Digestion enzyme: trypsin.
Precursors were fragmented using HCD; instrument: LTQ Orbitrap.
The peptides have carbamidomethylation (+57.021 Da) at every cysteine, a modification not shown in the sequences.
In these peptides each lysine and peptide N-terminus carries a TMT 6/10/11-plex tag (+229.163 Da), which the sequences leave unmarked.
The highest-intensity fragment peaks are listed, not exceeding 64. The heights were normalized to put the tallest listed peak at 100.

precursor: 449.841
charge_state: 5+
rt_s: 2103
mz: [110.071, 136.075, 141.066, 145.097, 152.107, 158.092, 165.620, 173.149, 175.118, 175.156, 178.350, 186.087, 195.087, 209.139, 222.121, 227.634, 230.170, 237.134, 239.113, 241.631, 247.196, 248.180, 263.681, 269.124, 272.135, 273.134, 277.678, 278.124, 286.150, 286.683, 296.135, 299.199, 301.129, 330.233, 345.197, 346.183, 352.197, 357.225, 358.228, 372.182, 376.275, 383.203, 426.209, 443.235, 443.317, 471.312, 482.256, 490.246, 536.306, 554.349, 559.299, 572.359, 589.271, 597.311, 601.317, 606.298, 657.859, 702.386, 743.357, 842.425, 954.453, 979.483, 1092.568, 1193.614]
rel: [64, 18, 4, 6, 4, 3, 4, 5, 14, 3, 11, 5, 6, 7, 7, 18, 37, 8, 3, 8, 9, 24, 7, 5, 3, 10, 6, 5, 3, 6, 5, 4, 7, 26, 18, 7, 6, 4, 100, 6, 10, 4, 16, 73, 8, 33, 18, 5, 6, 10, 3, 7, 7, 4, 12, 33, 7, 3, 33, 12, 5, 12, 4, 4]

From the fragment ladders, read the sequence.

The precursor at m/z 449.841 with charge 5+ has a neutral mass of 2244.169 Da.

Reading from the C-terminal end, the y series starts at water plus a proton (19.018):
y1 175.118: +156.100 = R
y3 346.183: +171.065 = maybe G + N; order not shown
y4 443.235: +97.052 = P
y5 606.298: +163.063 = Y
y6 743.357: +137.059 = H
y7 842.425: +99.068 = V
y8 979.483: +137.058 = H
y9 1092.568: +113.085 = L/I
y10 1193.614: +101.046 = T
Step from the last y ion to MH+: 1051.56 = a stretch of undetermined residues

The b-ion series, read from the N-terminus, with a start of 1.007 (one proton):
b1 358.228: +357.221 = Q with the terminal +229.16
b2 471.312: +113.084 = L/I
b3 572.359: +101.047 = T

Joining the ladders at b 572.359 and y 1193.614: 480.21 = a stretch of undetermined residues

Putting the steps together: QLT[gap 480.21]TLHVHYP[gap 171.065]R. This is not a full sequence. L stands for leucine or isoleucine, which have the same mass.

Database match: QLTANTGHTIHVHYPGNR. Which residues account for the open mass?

Gap 480.21 -> ANTGH (480.208)
Gap 171.065 -> GN (171.064)
The whole peptide comes to 2244.171 Da, against 2244.169 measured.

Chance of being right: 0.99
Peak identities:
  175.118 y1
  346.183 y3
  443.235 y4
  222.121 y4++
  606.298 y5
  743.357 y6
  372.182 y6++
  842.425 y7
  979.483 y8
  490.246 y8++
  1092.568 y9
  1193.614 y10
  597.311 y10++
  358.228 b1
  471.312 b2
  572.359 b3
  702.386 b11++
  158.092 y1-NH3
  272.135 y2-NH3
  426.209 y4-NH3
  589.271 y5-NH3
  554.349 b3-H2O
  330.233 a1
  443.317 a2
  186.087 internal-AN
  195.087 internal-GH
  209.139 internal-HV-CO
  237.134 internal-HV
  239.113 internal-HT
  269.124 internal-PGN
  273.134 internal-HY-CO
  278.124 internal-TGH-H2O
  296.135 internal-TGH
  301.129 internal-HY
  352.197 internal-HTI
  110.071 immonium H
  136.075 immonium Y
  230.170 whole tag